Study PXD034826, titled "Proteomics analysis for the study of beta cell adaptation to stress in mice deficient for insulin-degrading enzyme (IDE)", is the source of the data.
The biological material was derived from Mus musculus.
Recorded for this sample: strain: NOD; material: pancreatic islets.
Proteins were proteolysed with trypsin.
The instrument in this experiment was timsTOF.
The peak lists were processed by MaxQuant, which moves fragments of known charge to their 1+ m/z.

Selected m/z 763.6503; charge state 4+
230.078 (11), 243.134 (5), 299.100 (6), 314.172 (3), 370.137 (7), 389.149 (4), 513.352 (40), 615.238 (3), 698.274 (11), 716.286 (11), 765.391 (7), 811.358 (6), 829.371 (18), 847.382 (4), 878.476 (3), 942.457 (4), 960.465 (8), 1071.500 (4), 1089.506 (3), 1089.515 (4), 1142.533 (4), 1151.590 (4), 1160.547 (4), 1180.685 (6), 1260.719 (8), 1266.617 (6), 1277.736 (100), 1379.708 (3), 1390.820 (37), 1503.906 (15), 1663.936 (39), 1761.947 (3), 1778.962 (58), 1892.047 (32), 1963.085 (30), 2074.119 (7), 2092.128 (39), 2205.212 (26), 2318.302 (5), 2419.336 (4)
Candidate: [+57.0215]-DGSASGTTLLEALDC[+57.0215]ILPPTRPTDKPLR [50%] or D[+57.0215]GSASGTTLLEALDC[+57.0215]ILPPTRPTDKPLR [20%] or something unlisted [30%]
The doubt is over which residue is modified.
Observed mass: 3050.572 Da
Identified fragments (best match):
b2	230.078
int(LE)	243.134
b3-H2O	299.100
int(LEA)	314.172
b4-H2O	370.137
int(LDC[+57.0215])	389.149
y4	513.352
b7-H2O	615.238
b8-H2O	716.286
b9-H2O	829.371
b9	847.382
b10-H2O	942.457
b10	960.465
b11-H2O	1071.500
b11	1089.506
b12-H2O	1142.533
b12	1160.547
y10	1180.685
y11	1277.736
y12	1390.820
y13	1503.906
y14	1663.936
y15-NH3	1761.947
y15	1778.962
y16	1892.047
y17	1963.085
y18-H2O	2074.119
y18	2092.128
y19	2205.212
y20	2318.302
y21	2419.336